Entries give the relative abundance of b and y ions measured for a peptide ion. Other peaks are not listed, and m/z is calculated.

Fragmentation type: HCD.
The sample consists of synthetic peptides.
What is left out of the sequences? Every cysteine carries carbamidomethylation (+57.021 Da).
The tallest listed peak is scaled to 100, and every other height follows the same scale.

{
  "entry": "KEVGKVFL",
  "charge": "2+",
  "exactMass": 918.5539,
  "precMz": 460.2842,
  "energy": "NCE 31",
  "mz_array": [132.1019,258.1448,279.1703,357.2133,394.7369,414.2347,542.3297,563.3552,641.3981,662.4236,791.4662],
  "intensity_array": [45.5,33.3,100.0,33.3,21.2,21.2,54.5,45.5,42.4,57.5,42.4],
  "assignment": ["y1","b2","y2","b3","b7(2+)","b4","b5","y5","b6","y6","y7"]
}

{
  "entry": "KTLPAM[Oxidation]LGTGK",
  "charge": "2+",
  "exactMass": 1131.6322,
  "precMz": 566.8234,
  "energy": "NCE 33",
  "mz_array": [147.1128,204.1343,230.1499,305.1819,343.2340,362.2034,395.7100,452.2520,475.2875,511.3239,622.3229,658.3593,693.3600,790.4128,903.4968,986.5339,1004.5445],
  "intensity_array": [6.0,13.0,12.0,8.0,14.0,19.0,19.0,5.0,18.0,1.0,10.0,2.0,11.0,100.0,26.0,4.0,18.0],
  "assignment": ["y1","y2","b2","y3","b3","y4","y8(2+)","y9(2+)","y5","b5","y6","b6","y7","y8","y9","b10","y10"]
}

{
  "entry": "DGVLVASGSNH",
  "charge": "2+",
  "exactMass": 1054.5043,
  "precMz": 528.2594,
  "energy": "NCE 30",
  "mz_array": [156.0768,173.0557,270.1197,272.1241,357.1517,385.2082,392.7010,414.1732,484.2766,501.2052,572.2423,671.3107,784.3948],
  "intensity_array": [12.0,8.0,8.0,95.0,5.0,38.0,5.0,13.0,8.0,32.0,100.0,63.0,50.0],
  "assignment": ["y1","b2","y2","b3","y3","b4","y8(2+)","y4","b5","y5","y6","y7","y8"]
}

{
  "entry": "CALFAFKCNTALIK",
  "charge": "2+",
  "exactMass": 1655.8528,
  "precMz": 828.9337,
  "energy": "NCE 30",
  "mz_array": [147.1128,232.0750,260.1969,345.1591,373.2809,444.3181,492.2275,545.3657,547.8050,563.2646,583.3235,607.2783,642.7968,656.8577,659.4086,699.3389,710.3331,713.3998,748.9183,819.4393,947.5342,1094.6027,1112.5016,1165.6398,1284.5864,1312.7083,1397.6704,1425.7922,1510.7545],
  "intensity_array": [45.2,69.0,42.8,100.0,11.9,4.8,16.7,2.4,2.4,14.3,7.1,9.5,9.5,21.4,7.1,4.8,14.3,21.4,4.8,35.7,28.6,38.1,2.4,42.8,9.5,31.0,9.5,9.5,4.8],
  "assignment": ["y1","b2","y2","b3","y3","y4","b4","y5","y9(2+)","b5","y10(2+)","b10(2+)","b11(2+)","y11(2+)","y6","b12(2+)","b6","y12(2+)","y13(2+)","y7","y8","y9","b9","y10","b11","y11","b12","y12","b13"]
}

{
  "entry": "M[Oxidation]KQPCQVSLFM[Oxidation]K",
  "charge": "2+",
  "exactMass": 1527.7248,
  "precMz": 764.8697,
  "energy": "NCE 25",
  "mz_array": [276.1376,294.1482,404.1962,441.2166,618.2992,641.3327,740.4011,888.4066,1088.5227,1125.5431,1235.5912,1253.6017],
  "intensity_array": [45.5,9.1,72.7,9.1,4.5,13.6,4.5,9.1,4.5,100.0,9.1,18.2],
  "assignment": ["b2","y2","b3","y3","b10(2+)","y5","y6","b7","b9","y9","b10","y10"]
}

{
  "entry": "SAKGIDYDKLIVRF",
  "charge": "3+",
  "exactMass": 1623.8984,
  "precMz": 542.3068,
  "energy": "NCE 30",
  "mz_array": [159.0764,287.1714,322.1874,344.1928,388.2631,421.2558,457.2769,527.3082,534.3398,546.2902,572.3038,584.8217,641.3637,647.4239,669.8745,733.9219,735.3672,769.4405,775.5189,850.3941,890.5458,978.4891],
  "intensity_array": [22.0,6.0,9.0,13.0,22.0,37.0,19.0,39.0,98.0,16.0,38.0,16.0,12.0,63.0,100.0,56.0,7.0,5.0,18.0,31.0,9.0,10.0],
  "assignment": ["b2","b3","y2","b4","y6(2+)","y3","b5","y8(2+)","y4","b10(2+)","b6","y9(2+)","y10(2+)","y5","y11(2+)","y12(2+)","b7","y13(2+)","y6","b8","y7","b9"]
}

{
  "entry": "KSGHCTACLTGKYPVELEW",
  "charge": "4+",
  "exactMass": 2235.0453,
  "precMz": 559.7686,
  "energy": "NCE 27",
  "mz_array": [205.0972,216.1343,334.1397,336.1501,371.6687,410.2146,451.6840,488.8956,508.2260,521.2465,554.2693,558.7499,570.2453,587.2606,597.2835,634.9782,651.3081,671.2930,675.3348,677.9924,732.8398,742.3301,772.3876,781.3661,830.9003,895.4216,902.3607,951.9637,1015.4448,1116.4924],
  "intensity_array": [100.0,1.0,10.0,2.0,8.0,6.0,26.0,4.0,27.0,14.0,12.0,20.0,3.0,5.0,54.0,19.0,6.0,2.0,3.0,6.0,17.0,5.0,2.0,3.0,18.0,82.0,7.0,30.0,5.0,3.0],
  "assignment": ["y1","b2","y2","b6(2+)","b7(2+)","b4","b8(2+)","b13(3+)","b9(2+)","b14(3+)","b15(3+)","b10(2+)","b5","b11(2+)","b16(3+)","b17(3+)","b12(2+)","b6","y5","b18(3+)","b13(2+)","b7","y6","b14(2+)","b15(2+)","b16(2+)","b8","b17(2+)","b9","b10"]
}

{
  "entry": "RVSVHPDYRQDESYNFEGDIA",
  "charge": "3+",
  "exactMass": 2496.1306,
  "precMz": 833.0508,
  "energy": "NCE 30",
  "mz_array": [203.1390,290.1717,343.2088,396.2116,442.2773,504.2300,555.7938,579.3362,619.8231,651.2985,677.3365,741.8578,785.3738,791.4158,866.9055,923.9270,997.4612,1061.9825,1090.4932,1148.0067],
  "intensity_array": [14.8,6.2,1.2,4.9,4.9,1.2,2.5,17.3,2.5,2.5,21.0,9.9,11.1,24.7,22.2,60.5,19.8,14.8,7.4,100.0],
  "assignment": ["y2","b5(2+)","b3","b7(2+)","b4","y5","b9(2+)","b5","b10(2+)","y6","b11(2+)","b12(2+)","b13(2+)","b7","b14(2+)","b15(2+)","b16(2+)","b17(2+)","b18(2+)","b19(2+)"]
}

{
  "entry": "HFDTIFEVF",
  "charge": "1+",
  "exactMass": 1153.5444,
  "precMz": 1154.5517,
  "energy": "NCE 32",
  "mz_array": [285.1346,400.1616,501.2092,614.2933,761.3617,890.4043],
  "intensity_array": [100.0,44.0,49.0,68.0,28.0,55.0],
  "assignment": ["b2","b3","b4","b5","b6","b7"]
}